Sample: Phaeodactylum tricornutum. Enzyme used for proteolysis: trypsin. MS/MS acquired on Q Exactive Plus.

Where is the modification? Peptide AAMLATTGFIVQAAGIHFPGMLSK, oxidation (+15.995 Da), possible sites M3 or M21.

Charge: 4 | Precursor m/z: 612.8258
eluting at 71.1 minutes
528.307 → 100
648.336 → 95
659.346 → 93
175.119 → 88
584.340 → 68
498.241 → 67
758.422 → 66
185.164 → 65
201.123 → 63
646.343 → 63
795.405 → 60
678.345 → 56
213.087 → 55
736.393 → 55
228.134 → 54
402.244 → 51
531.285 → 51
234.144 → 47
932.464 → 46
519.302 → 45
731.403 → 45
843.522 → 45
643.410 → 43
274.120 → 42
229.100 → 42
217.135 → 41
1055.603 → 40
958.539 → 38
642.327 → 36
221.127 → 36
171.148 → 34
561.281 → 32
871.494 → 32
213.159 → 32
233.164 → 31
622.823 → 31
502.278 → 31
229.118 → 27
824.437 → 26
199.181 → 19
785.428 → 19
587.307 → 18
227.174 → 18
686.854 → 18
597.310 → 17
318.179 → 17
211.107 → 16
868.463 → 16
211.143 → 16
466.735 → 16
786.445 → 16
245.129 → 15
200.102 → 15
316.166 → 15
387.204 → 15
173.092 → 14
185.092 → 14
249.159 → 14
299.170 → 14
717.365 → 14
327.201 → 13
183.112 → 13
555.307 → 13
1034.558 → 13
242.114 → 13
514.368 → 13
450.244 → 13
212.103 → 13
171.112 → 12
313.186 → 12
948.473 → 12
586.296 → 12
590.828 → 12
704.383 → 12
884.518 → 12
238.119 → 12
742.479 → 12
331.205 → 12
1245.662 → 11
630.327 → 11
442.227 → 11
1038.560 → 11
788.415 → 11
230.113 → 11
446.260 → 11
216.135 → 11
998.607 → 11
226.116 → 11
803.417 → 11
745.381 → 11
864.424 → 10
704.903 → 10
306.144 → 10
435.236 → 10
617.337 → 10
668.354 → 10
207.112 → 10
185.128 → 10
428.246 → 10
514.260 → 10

The site of modification is M21; the peptide is AAMLATTGFIVQAAGIHFPGM[Oxidation]LSK. A fit to y6 at 648.336, y14²⁺ at 736.393 and y7 at 795.405 is obtained with M21 and not with M3.

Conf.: high, 99%
Fragment ions:
648.336,y6
584.340,y6-CH4SO
795.405,y7
678.345,y13-NH3²⁺
736.393,y14²⁺
234.144,y2
932.464,y8
731.403,y7-CH4SO
274.120,b3
642.327,b7-H2O
622.823,y12²⁺
587.307,y11²⁺
686.854,y13²⁺
318.179,internal GFI
868.463,y8-CH4SO
466.735,y8²⁺
200.102,internal AAG
316.166,internal AML
387.204,b4
299.170,internal VQA
717.365,b8
555.307,y11-CH4SO²⁺
313.186,internal AAGI
590.828,y12-CH4SO²⁺
630.327,y6-H2O
216.135,y2-H2O
864.424,b9
306.144,internal TGF